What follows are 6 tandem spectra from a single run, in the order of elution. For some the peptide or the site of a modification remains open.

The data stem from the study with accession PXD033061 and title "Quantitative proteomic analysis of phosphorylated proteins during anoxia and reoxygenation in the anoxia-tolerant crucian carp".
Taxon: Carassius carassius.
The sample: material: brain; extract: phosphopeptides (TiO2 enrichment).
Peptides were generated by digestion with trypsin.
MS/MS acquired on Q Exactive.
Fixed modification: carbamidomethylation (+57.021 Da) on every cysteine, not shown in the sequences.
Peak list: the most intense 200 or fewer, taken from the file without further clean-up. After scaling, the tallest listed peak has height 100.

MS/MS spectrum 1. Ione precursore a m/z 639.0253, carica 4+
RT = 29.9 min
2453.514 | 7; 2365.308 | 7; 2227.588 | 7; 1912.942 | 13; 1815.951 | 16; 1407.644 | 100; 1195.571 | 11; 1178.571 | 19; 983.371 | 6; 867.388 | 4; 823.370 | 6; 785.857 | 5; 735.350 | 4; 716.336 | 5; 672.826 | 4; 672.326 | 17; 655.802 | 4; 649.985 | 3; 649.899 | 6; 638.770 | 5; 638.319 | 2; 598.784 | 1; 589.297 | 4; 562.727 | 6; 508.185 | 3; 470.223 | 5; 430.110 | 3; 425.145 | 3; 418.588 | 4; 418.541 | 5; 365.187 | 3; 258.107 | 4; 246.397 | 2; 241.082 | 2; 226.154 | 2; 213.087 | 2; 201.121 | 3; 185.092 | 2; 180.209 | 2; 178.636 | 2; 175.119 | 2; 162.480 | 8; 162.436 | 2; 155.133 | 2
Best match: M(+15.99)NYTAEQEYPDLSQHNNHM(+15.99)AK
Posterior probability: 0.90
Competing matches: -
Error: +1.0 ppm
Observed mass: 2552.072 Da
Explained peaks: 185.092 -> internal PD-CO; 201.121 -> y2-NH3+; 213.087 -> internal PD; 258.107 -> internal EQ; 365.187 -> y3+; 425.145 -> b3+; 508.185 -> b4-H2O+; 655.802 -> y11++; 785.857 -> y13++; 867.388 -> y7+; 983.371 -> b8+; 1195.571 -> y10+; 1407.644 -> y12+

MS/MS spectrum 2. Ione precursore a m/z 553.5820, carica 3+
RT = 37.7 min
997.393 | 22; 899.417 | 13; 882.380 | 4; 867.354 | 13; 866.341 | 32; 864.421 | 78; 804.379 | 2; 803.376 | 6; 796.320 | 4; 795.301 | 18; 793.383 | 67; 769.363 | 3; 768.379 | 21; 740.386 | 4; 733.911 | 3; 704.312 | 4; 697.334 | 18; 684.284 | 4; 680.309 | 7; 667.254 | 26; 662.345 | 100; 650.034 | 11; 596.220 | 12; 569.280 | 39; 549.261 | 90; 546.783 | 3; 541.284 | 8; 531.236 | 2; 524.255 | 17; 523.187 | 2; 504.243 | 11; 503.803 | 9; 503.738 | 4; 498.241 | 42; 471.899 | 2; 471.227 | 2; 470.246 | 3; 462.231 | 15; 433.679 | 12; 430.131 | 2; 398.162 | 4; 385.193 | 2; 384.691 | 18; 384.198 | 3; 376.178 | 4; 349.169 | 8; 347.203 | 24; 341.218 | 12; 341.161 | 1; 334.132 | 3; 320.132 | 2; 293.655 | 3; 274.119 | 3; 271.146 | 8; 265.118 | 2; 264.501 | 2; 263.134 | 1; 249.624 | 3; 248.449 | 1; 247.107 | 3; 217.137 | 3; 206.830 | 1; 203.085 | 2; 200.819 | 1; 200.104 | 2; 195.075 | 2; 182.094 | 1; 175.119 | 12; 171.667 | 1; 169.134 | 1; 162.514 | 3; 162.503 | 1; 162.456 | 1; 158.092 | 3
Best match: RTGS(+79.97)NAQAMLSDTAR
Posterior probability: 0.50
Competing matches: RT(+79.97)GSNAQAMLSDTAR - 0.50
Too few site-determining ions to place the modification firmly.
Observed mass: 1657.724 Da
Explained peaks (top candidate): 158.092 -> b3++; 175.119 -> y1+; 200.104 -> internal AQ; 203.085 -> internal AM; 249.624 -> b5-H3PO4++; 334.132 -> b6++; 347.203 -> y3+; 349.169 -> b7-H3PO4++; 384.198 -> b4-H3PO4+; 384.691 -> b8-H3PO4++; 385.193 -> b8-H3PO4++ isotope; 398.162 -> b7++; 433.679 -> b8++; 462.231 -> y4+; 498.241 -> b5-H3PO4+; 549.261 -> y5+; 569.280 -> b6-H3PO4+; 596.220 -> b5+; 662.345 -> y6+; 667.254 -> b6+; 697.334 -> b7-H3PO4+; 768.379 -> b8-H3PO4+; 793.383 -> y7+; 795.301 -> b7+; 864.421 -> y8+; 866.341 -> b8+; 899.417 -> b9-H3PO4+; 997.393 -> b9+

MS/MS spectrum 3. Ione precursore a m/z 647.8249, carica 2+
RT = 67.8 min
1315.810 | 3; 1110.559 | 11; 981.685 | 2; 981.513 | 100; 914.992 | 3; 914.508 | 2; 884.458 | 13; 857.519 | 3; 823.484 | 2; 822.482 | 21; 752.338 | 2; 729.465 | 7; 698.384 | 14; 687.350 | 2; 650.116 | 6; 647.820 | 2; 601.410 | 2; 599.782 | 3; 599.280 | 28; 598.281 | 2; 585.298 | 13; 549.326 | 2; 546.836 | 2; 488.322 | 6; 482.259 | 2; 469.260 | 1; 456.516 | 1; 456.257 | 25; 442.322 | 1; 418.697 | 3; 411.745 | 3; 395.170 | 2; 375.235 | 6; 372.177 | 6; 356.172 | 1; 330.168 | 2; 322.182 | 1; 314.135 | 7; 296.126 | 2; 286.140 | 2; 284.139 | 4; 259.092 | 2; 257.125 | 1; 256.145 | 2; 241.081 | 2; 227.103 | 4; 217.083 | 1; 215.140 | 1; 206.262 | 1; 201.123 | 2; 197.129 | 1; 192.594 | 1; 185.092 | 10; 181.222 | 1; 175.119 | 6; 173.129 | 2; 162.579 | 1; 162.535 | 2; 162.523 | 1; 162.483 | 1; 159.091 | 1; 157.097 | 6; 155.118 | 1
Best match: SPEPWLEPSPR
Posterior probability: 0.99
Competing matches: -
Error: -0.1 ppm
Observed mass: 1293.635 Da
Explained peaks: 157.097 -> a2+; 159.091 -> imm. W; 175.119 -> y1+; 185.092 -> b2+; 227.103 -> internal PE; 256.145 -> internal PW-CO; 284.139 -> internal PW; 286.140 -> a3+; 296.126 -> b3-H2O+; 314.135 -> b3+; 456.257 -> y4+; 482.259 -> y8-H2O++; 585.298 -> y5+; 698.384 -> y6+; 884.458 -> y7+; 981.513 -> y8+; 1110.559 -> y9+
Likely also present: LSELKEQQQQQLLSLR, 3+, precursor 647.70. Ions: 201.123 -> b2+; 330.168 -> b3+; 375.235 -> y3+; 488.322 -> y4+; 729.465 -> y6+; 857.519 -> y7+

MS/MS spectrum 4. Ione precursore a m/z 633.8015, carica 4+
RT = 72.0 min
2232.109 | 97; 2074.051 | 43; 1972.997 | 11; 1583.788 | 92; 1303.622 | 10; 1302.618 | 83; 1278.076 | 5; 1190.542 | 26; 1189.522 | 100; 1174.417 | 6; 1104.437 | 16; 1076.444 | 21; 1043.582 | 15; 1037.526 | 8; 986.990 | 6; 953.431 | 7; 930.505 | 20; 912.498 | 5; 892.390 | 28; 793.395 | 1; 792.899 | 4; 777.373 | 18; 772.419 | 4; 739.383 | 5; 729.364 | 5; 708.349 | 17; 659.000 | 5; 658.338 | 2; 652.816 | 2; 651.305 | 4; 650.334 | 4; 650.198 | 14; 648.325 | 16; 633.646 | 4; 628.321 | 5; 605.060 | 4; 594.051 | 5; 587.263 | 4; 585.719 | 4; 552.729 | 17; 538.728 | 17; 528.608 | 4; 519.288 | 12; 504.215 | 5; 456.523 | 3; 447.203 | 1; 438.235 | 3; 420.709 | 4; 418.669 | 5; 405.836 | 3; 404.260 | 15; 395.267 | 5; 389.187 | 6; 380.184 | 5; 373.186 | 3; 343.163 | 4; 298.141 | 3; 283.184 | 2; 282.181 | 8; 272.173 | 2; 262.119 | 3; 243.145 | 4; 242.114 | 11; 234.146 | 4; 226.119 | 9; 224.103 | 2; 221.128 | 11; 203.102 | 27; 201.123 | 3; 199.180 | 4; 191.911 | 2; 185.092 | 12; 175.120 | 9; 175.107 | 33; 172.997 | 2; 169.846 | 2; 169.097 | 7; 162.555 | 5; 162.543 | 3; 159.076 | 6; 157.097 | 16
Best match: TTGTTFNKPALLLS(+79.97)DDEEDTKR
Posterior probability: 0.99
Competing matches: -
Error: -0.9 ppm
Observed mass: 2531.177 Da
Explained peaks: 159.076 -> internal TG; 169.097 -> internal PA; 175.107 -> a2+; 175.120 -> y1+; 185.092 -> b2-H2O+; 203.102 -> b2+; 242.114 -> b3-H2O+; 243.145 -> internal NK; 262.119 -> internal FN; 282.181 -> internal PAL; 283.184 -> internal PAL isotope; 298.141 -> y7+++; 343.163 -> b4-H2O+; 380.184 -> y6-H2O++; 389.187 -> y6++; 395.267 -> internal PALL; 404.260 -> y3+; 504.215 -> y8++; 519.288 -> y4+; 538.728 -> y9-H3PO4++; 648.325 -> y5+; 708.349 -> y12-H3PO4++; 777.373 -> y6+; 892.390 -> y7+; 953.431 -> y16-H2O++; 986.990 -> y17-H3PO4++; 1037.526 -> y18-H3PO4++; 1076.444 -> y9-H3PO4+; 1174.417 -> y9+; 1189.522 -> y10-H3PO4+; 1302.618 -> y11-H3PO4+; 1303.622 -> y11-H3PO4+ isotope; 1583.788 -> y14-H3PO4+; 1972.997 -> y17-H3PO4+; 2074.051 -> y18-H3PO4+; 2232.109 -> y20-H3PO4+

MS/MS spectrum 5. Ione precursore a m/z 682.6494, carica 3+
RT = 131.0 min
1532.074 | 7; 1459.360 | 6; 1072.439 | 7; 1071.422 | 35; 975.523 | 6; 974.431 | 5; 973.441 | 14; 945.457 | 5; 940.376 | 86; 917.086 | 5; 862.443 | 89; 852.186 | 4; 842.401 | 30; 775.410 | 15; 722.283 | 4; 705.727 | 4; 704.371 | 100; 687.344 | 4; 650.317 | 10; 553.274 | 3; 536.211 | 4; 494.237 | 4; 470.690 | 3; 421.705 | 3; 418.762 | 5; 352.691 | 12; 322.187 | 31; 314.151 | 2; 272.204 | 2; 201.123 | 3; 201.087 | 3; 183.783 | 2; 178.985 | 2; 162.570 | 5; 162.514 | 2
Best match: SRS(+79.97)DLTAEMISAPLGDFR
Posterior probability: 0.50
Competing matches: S(+79.97)RSDLTAEMISAPLGDFR - 0.25; SRSDLT(+79.97)AEMISAPLGDFR - 0.10
Too few site-determining ions to place the modification firmly.
Observed mass: 2044.926 Da
Explained peaks (top candidate): 201.087 -> internal AE; 201.123 -> internal IS; 322.187 -> y2+; 352.691 -> y6++; 421.705 -> b8-H3PO4++; 470.690 -> b8++; 494.237 -> y4+; 536.211 -> b9++; 687.344 -> y6-NH3+; 704.371 -> y6+; 722.283 -> b6-H2O+; 775.410 -> y7+; 842.401 -> b8-H3PO4+; 862.443 -> y8+; 940.376 -> b8+; 973.441 -> b9-H3PO4+; 975.523 -> y9+; 1071.422 -> b9+

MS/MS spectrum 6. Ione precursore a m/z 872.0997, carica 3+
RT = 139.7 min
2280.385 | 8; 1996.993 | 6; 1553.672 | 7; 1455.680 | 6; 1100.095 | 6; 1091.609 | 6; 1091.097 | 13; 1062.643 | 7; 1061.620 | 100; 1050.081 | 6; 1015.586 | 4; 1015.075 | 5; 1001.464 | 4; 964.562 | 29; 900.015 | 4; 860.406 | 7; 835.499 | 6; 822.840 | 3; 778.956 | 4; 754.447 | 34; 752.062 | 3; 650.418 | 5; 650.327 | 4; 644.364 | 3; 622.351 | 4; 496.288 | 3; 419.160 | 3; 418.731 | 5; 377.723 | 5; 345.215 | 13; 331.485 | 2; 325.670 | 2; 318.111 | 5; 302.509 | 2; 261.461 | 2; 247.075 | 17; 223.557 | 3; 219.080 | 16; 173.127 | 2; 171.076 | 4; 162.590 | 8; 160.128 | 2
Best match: DMATS(+79.97)TEELRLPEPPLPAIQPTK
Posterior probability: 0.95
Competing matches: -
Error: +0.4 ppm
Observed mass: 2613.277 Da
Explained peaks: 219.080 -> a2+; 247.075 -> b2+; 318.111 -> b3+; 345.215 -> y3+; 377.723 -> y7++; 419.160 -> b4+; 496.288 -> internal RLPE; 644.364 -> y12++; 754.447 -> y7+; 778.956 -> y14++; 835.499 -> y15++; 900.015 -> y16++; 964.562 -> y17++; 1015.075 -> y18++; 1061.620 -> y10+; 1100.095 -> y20-H3PO4++; 1455.680 -> b13-H3PO4+; 1553.672 -> b13+